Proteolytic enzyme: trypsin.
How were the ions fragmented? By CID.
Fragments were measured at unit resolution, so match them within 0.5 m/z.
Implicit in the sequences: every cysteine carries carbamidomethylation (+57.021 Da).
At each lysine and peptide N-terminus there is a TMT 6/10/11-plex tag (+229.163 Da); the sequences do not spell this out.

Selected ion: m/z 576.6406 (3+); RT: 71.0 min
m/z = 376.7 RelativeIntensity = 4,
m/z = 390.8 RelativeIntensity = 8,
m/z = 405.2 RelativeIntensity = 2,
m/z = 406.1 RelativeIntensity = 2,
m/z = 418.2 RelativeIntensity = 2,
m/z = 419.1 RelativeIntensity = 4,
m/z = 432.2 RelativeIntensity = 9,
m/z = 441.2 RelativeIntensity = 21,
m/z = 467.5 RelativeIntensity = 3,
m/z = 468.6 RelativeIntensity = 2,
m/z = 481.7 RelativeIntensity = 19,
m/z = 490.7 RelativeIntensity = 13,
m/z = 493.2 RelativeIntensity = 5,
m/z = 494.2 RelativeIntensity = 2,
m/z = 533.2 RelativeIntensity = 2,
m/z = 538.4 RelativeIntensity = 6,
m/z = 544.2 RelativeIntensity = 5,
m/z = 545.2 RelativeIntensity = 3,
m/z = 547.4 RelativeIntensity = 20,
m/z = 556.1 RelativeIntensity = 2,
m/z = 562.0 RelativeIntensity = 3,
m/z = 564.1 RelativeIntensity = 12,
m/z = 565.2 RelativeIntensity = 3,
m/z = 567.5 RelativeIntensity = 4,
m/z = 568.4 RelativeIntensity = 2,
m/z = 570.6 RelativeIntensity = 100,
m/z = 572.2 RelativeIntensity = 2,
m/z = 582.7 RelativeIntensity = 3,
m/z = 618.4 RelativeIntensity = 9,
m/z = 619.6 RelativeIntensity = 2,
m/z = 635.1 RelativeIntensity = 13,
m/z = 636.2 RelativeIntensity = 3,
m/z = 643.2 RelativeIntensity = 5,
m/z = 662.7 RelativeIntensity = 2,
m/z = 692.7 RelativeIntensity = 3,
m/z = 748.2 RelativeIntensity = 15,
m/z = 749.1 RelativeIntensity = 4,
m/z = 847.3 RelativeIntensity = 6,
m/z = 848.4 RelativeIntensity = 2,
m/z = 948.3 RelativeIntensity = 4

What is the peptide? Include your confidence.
{"DLNAHTVLAASCAR": 0.99}

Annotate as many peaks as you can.
y3 at 406.1, b6-H2O++ at 432.2, b6++ at 441.2, b7-H2O++ at 481.7, b7++ at 490.7, y4 at 493.2, y4 13C at 494.2, a3 at 544.2, b8++ at 547.4, y5 at 564.1, y5 13C at 565.2, p-H2O+++ at 570.6, b9++ at 582.7, b10++ at 618.4, y6 at 635.1, y6 13C at 636.2, b4 at 643.2, y7 at 748.2, y7 13C at 749.1, y8 at 847.3, y8 13C at 848.4, y9 at 948.3

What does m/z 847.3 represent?
Assignment for m/z 847.3: y8, i.e. the last 8 residues (VLAASCAR), charge 1+.

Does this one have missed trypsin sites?
Count: 0.

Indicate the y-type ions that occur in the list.
y3, y4, y5, y6, y7, y8 and y9.

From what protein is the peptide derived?
Protein THEM6 (Them6, Q80ZW2, Mus musculus), residues 93 to 106.